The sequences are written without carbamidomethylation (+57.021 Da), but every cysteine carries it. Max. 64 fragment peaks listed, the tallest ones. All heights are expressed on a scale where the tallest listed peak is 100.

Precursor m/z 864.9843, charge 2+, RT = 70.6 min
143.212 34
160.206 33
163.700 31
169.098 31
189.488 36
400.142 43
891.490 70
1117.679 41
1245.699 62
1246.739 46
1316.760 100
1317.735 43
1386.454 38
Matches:
  GQGAVAGALLGSVSSSLVR (possible)
Fragment ions:
| m/z | ion |
|---|---|
| 891.490 | y9 |
| 1117.679 | y11 |
| 1245.699 | y13 |
| 1316.760 | y14 |

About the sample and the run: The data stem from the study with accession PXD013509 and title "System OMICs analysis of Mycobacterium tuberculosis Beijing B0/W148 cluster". The sample derives from Mycobacterium tuberculosis. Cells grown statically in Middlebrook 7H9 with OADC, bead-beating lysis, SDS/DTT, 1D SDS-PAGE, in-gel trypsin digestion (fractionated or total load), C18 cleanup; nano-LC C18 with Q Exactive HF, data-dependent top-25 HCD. Protease for the digest: trypsin.